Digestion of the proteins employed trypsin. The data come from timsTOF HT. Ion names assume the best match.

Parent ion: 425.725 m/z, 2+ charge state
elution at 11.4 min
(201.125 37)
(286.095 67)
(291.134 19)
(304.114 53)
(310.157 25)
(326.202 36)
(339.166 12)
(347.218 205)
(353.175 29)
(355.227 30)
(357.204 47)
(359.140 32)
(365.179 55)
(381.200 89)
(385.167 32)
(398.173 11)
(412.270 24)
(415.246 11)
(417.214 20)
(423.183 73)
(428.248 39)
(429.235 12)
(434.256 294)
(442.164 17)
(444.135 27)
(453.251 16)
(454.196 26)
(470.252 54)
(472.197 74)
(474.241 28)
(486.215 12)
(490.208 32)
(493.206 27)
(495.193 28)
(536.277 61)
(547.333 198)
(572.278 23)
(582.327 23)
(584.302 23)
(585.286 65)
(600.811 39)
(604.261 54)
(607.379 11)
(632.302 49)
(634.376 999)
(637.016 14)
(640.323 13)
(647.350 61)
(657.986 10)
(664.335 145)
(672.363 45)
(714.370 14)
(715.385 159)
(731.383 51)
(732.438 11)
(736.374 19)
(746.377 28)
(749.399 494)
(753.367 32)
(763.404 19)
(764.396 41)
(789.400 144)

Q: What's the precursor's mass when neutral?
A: First m/z − 1.00728, then × 2: 849.435 Da.

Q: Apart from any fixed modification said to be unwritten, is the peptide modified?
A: No, nothing to report.

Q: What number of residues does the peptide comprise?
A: Its length is 8 residues.

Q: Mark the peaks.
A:
  201.13 int SI
  304.11 b(3)+
  417.21 p-NH3++
  434.26 y(4)+
  486.22 b(5)-H2O+
  634.38 y(6)+
  731.38 y(7)-H2O+
  749.40 y(7)+

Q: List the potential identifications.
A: TDSISSLK - 85% / other - 15%